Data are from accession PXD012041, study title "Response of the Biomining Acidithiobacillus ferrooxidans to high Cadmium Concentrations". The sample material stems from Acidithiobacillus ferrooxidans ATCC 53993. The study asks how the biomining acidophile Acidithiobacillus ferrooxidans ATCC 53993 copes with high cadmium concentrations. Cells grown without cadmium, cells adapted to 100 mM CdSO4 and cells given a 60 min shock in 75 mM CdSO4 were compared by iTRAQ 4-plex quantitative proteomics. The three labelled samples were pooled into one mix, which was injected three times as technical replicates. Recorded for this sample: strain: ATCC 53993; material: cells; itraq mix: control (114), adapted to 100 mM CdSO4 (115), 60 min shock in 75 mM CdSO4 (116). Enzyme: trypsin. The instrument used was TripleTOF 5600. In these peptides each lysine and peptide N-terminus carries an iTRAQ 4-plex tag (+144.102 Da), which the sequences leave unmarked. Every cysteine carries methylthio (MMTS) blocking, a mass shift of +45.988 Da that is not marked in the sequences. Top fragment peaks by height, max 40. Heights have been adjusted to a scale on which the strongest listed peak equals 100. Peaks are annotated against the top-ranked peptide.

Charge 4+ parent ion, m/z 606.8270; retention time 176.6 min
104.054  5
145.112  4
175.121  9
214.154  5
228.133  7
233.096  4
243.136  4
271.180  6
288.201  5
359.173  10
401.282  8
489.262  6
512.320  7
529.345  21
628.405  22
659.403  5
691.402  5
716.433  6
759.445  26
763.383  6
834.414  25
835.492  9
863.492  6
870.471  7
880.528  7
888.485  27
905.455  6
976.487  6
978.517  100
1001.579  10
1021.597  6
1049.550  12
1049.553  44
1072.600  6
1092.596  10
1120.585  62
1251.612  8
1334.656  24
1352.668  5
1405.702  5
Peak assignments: immonium M 104.054, y1 175.121, internal-VQ 228.133, y2-17 271.180, y2 288.201, internal-MVQ 359.173, y3 401.282, y4-17 512.320, y4 529.345, y5 628.405, b4 659.403, b5 716.433, y6 759.445, a6 835.492, b6 863.492, y7-18 870.471, y7 888.485, b7 978.517, y8 1001.579, b8 1049.553, y9 1072.600, a9 1092.596, b9 1120.585, b10 1251.612, b11-18 1334.656, b11 1352.668, b12-18 1405.702
Best match: AGNKGFDAAMTALEMVQLLR (99%)
Modifications: only the fixed ones; Monoisotopic mass: 2423.2909 Da; Mass error: -4.9 ppm; Matched intensity: 83%; Backbone bonds with an ion: 16 of 19; Protein's organism: Acidithiobacillus ferrooxidans; Residues the ladder does not order: A1-K4